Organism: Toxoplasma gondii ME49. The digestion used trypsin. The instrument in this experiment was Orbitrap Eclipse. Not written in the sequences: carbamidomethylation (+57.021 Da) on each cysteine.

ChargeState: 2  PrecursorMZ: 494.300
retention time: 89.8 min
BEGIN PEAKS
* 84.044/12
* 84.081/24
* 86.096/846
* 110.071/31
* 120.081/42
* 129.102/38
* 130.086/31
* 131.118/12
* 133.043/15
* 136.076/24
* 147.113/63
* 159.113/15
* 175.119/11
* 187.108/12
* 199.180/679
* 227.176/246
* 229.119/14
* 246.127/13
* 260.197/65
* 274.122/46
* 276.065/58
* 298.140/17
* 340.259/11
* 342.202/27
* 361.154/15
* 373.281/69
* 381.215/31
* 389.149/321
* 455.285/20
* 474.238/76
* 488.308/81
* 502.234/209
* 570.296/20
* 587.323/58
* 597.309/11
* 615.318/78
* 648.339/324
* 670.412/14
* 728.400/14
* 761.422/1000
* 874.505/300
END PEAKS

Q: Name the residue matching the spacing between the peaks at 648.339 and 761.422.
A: Gap 113.083: leucine or isoleucine (L/I), residue mass 113.084.

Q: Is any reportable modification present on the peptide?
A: No reportable modification.

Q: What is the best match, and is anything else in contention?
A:
1. LLLCDLLK [0.99]

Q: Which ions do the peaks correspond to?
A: 84.081 -> Imm-K-NH3, 86.096 -> Imm-L/I, 129.102 -> y1-H2O, 130.086 -> y1-NH3, 133.043 -> Imm-C(cam), 147.113 -> y1, 199.180 -> a2, 227.176 -> b2, 229.119 -> internal DL, 246.127 -> internal LC-CO, 260.197 -> y2, 274.122 -> internal LC, 276.065 -> internal CD, 340.259 -> b3, 342.202 -> internal DLL, 373.281 -> y3, 381.215 -> y6^2, 389.149 -> internal LCD, 488.308 -> y4, 502.234 -> internal LLCD, 587.323 -> a5, 597.309 -> b5-H2O, 615.318 -> b5, 648.339 -> y5, 728.400 -> b6, 761.422 -> y6, 874.505 -> y7

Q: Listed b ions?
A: b2, b3, b5 and b6.

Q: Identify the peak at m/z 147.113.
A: The peak at m/z 147.113 is y1: the last residue (K), charge 1+.